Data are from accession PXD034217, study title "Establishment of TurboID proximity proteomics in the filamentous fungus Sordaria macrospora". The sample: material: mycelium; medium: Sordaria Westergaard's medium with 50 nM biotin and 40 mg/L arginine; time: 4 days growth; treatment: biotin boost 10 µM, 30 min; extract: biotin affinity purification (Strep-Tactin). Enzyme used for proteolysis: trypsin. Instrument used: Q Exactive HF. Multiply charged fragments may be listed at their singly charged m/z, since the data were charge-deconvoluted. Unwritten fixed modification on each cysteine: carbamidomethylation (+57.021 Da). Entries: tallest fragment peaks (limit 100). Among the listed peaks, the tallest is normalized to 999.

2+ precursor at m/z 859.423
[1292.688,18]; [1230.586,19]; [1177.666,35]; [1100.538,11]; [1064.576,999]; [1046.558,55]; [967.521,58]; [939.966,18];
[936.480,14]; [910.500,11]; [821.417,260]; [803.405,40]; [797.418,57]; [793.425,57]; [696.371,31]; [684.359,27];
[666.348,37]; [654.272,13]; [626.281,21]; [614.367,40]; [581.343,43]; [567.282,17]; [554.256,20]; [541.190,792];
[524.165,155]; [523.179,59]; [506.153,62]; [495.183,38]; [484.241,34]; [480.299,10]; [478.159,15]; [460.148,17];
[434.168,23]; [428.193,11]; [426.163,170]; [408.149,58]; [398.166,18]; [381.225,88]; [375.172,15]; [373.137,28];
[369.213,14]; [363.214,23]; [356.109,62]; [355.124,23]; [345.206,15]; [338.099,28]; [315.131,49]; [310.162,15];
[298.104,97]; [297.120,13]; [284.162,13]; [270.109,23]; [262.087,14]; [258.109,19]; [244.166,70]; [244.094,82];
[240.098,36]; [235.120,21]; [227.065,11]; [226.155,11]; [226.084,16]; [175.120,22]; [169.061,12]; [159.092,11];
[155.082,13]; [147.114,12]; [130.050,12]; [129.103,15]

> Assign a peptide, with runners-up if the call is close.
[Gln->pyro-Glu]-QGEQDIPGLTDTVHPK, 0.99

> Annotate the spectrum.
- y10, 1064.576
- b5, 541.190
- b4, 426.163
- b5-NH3, 524.165
- b3, 298.104
- y3, 381.225
- int(QD), 244.094
- y2, 244.166
- b5-H2O, 523.179
- y9, 967.521
- b4-H2O, 408.149
- y7, 797.418
- y10-H2O, 1046.558
- int(GEQ), 315.131
- y5, 581.343
- int(EQ-H2O), 240.098
- y11, 1177.666
- int(PGLTD), 484.241
- y6, 696.371
- int(EQD), 373.137
- a3, 270.109
- int(EQD-H2O), 355.124
- y3-H2O, 363.214
- int(HP), 235.120
- a6, 626.281
- int(EQ), 258.109
- y12, 1292.688
- a4, 398.166
- y1-H2O, 129.103
- int(PGLT), 369.213
- int(GEQ-H2O), 297.120
- int(PG), 155.082
- b6, 654.272
- y1, 147.114
- b2, 169.061
- y2-H2O, 226.155
- y8, 910.500
- y4, 480.299

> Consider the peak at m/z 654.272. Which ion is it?
The signal at m/z 654.272 is annotated b6: the first 6 residues (QGEQDI), charge 1+.

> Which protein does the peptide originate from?
40S ribosomal protein S6 (SMACR_06262, A0A8S8ZJN1), residues 97 to 112.